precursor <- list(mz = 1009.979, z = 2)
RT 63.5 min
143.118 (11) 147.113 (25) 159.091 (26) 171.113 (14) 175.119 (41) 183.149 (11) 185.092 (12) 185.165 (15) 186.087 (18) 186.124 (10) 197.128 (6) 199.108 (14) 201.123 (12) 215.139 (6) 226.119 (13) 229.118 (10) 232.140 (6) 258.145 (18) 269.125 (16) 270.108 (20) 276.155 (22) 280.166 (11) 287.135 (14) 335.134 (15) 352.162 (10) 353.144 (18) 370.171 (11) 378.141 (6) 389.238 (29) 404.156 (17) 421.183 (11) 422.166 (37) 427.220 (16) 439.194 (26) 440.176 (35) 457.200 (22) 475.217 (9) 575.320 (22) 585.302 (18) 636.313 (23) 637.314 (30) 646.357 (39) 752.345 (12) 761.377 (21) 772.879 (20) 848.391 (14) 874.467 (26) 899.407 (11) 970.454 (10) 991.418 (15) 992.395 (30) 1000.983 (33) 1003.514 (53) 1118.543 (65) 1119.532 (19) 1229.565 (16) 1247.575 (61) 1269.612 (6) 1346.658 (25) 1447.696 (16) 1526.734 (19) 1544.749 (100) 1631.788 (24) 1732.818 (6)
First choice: QGTTSPTVEDELDAWLEK
Confidence: confident, 99%
Mods: none
Theoretical neutral mass: 2017.9480 Da
Share of listed intensity explained: 63%
Bond coverage: 16 of 17
Residues whose order the peaks leave open: Q1-G2
Assigned peaks:
147.113 → y1
159.091 → W immonium
171.113 → internal-PT-CO
185.092 → internal-SP
186.087 → b2
199.108 → internal-PT
201.123 → internal-TV
229.118 → internal-VE
258.145 → y2-H2O
269.125 → b3-H2O
270.108 → b3-NH3
276.155 → y2
287.135 → b3
370.171 → b4-H2O
389.238 → y3
427.220 → internal-PTVE
457.200 → b5-H2O
475.217 → b5
575.320 → y4
646.357 → y5
761.377 → y6
772.879 → y13(2+)
874.467 → y7
1000.983 → prec-H2O(2+)
1003.514 → y8
1118.543 → y9
1229.565 → y10-H2O
1247.575 → y10
1346.658 → y11
1447.696 → y12
1526.734 → y13-H2O
1544.749 → y13
1631.788 → y14
1732.818 → y15

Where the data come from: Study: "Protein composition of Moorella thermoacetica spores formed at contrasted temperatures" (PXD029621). Sampled organism(s): Moorella thermoacetica ATCC 39073. Experimental condition: strain: ATCC 39073; material: spores; treatment: sporulation at 55 °C; medium: meat liver agar; extract: total spore protein extract. Proteins were cut into peptides with trypsin. Data were collected with HCD fragmentation on Exactive Plus.